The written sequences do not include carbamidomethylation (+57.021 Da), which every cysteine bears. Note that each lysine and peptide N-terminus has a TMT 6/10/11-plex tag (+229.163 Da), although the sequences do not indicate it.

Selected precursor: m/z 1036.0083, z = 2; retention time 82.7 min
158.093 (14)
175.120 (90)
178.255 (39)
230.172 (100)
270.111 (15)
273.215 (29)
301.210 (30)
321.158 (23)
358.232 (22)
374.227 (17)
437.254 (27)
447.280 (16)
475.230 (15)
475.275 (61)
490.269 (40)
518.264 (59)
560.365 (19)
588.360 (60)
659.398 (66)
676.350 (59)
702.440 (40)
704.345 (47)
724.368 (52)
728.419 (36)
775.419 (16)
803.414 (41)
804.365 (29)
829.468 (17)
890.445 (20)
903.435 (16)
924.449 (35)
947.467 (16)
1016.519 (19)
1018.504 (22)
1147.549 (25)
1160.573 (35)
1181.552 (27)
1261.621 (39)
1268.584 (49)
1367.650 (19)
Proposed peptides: {"AGCWVSGAEAEGTEVYR": "strong"}
Modified residues: only the fixed ones | Calculated monoisotopic mass: 2069.9679 Da | Error: +16.5 ppm | Intensity explained: 62% | Bonds covered: 12 of 16 | Source protein: RNA methyltransferase, TrmH family, group 3 (Dhaf_0401, B8G1U5) | Protein positions: 168-184 | Measured neutral mass: 2070.002 Da
Fragment matches:
| m/z | ion |
|---|---|
| 158.093 | y1-NH3 |
| 175.120 | y1 |
| 230.172 | tag ion |
| 273.215 | a1 |
| 301.210 | b1 |
| 321.158 | y2-NH3 |
| 358.232 | b2 |
| 437.254 | y3 |
| 490.269 | a3 |
| 518.264 | b3 |
| 676.350 | a4 |
| 704.345 | b4 |
| 724.368 | y6 |
| 775.419 | a5 |
| 803.414 | b5 |
| 890.445 | b6 |
| 924.449 | y8 |
| 947.467 | b7 |
| 1018.504 | b8 |
| 1147.549 | b9 |
| 1181.552 | y11 |
| 1268.584 | y12 |
| 1367.650 | y13 |

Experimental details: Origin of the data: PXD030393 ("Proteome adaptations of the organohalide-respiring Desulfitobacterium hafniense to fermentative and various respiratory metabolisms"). Species of origin: Desulfitobacterium hafniense DCB-2. Recorded for this sample: strain: DCB-2; material: cells; extract: OFF-Gel peptide fraction; fraction: 01. Proteins were subjected to digestion with trypsin. Acquired on Orbitrap Fusion Lumos with HCD.